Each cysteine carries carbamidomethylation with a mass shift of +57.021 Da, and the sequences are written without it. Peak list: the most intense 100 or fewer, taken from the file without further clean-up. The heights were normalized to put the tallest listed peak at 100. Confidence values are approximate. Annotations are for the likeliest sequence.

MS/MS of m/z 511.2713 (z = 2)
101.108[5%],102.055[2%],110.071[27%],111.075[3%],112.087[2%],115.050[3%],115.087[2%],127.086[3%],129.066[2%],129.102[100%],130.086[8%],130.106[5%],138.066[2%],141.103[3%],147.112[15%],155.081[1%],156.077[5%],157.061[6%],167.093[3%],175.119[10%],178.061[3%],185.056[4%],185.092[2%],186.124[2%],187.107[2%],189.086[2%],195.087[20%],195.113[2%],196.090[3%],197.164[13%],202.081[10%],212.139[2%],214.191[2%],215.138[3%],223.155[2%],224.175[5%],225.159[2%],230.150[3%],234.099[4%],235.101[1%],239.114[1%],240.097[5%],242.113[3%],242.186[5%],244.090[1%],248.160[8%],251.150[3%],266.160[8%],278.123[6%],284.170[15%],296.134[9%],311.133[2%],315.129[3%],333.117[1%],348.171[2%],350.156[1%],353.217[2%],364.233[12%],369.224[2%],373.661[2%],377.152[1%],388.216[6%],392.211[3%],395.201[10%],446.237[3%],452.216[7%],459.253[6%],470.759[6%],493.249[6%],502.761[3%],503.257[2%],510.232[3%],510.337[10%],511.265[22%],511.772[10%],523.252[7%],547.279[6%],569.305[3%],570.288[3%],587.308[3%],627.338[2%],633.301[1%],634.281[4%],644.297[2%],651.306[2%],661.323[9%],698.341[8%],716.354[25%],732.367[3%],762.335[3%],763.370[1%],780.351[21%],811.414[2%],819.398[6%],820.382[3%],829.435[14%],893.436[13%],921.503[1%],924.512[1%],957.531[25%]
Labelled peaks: y1 +K at 147.112; y2 +T at 248.160; y4 +GM[+15.9949] at 452.216; y5 +A at 523.252; y6 +Q at 651.306; y7 +E at 780.351; y8 +I at 893.436; b2 +KI at 242.186; b6 at 627.338; y1-H2O at 129.102; y1-NH3 at 130.086; y2-H2O at 230.150; y4-CH4SO at 388.216; y5-CH4SO at 459.253; y6-CH4SO at 587.308; y6-H2O at 633.301; y6-NH3 at 634.281; y7-CH4SO at 716.354; y7-H2O at 762.335; y8-CH4SO at 829.435; b2-H2O at 224.175; b2-NH3 at 225.159; b3-H2O at 353.217; a1 at 101.108; a2 at 214.191; parent-NH3++ at 502.761; Imm-E at 102.055; y1-H2O 13C at 130.106
Peptide: KIEQAGM[+15.9949]TK
Confidence: 0.99
Modified residues: oxidation on M7
Chemical formula: C42H76N12O15S
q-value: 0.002
Observed mass: 1020.528 Da
Residues the ladder does not order: none

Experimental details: Peptides were generated by digestion with trypsin. Measured on Q Exactive. Where isotope peaks gave a fragment's charge, it was converted to its singly charged m/z.